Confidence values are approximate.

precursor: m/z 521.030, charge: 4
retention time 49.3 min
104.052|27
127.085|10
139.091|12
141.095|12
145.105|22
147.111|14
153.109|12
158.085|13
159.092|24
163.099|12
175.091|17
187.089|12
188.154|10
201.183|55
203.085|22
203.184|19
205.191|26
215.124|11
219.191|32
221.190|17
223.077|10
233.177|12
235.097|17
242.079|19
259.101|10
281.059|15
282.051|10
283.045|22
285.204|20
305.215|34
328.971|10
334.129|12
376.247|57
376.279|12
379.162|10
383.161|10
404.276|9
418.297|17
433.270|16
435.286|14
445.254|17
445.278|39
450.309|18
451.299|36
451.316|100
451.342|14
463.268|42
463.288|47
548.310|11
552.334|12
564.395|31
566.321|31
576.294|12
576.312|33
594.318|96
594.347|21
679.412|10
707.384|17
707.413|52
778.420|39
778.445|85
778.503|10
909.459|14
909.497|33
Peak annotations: y1 (451.32) | y2 (564.40) | b1 (376.25) | b2 (463.29) | b3 (594.32) | b4 (707.41) | b5 (778.45) | b6 (909.50) | b2-H2O (445.28) | b3-H2O (576.31) | a2 (435.29) | a3 (566.32) | a4 (679.41) | int AM-CO (175.09) | int AM (203.09) | immonium M (104.05)
Candidate: [iTRAQ8plex]-ASMIAMMAGSDFIK[iTRAQ8plex]
Reliability: high, 99%
Chemical formula: C77[13C]14H153N21[15N]2O25S3 | Calculated monoisotopic mass: 2080.0980 Da | Explained intensity: 45% | Bonds covered: 8 of 13 | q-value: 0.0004 | Source protein: deoxyribose-phosphate aldolase (DERA, A0ABI7Z4I7) | Organism: Felis catus

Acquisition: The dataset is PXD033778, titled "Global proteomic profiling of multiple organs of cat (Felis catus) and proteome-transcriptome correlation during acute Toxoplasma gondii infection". Source species: Felis catus. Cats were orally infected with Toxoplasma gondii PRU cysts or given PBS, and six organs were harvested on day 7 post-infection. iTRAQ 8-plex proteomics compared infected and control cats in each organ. Sample details: time: 7 days post-infection. Protease for the digest: trypsin. These spectra were measured on TripleTOF 5600.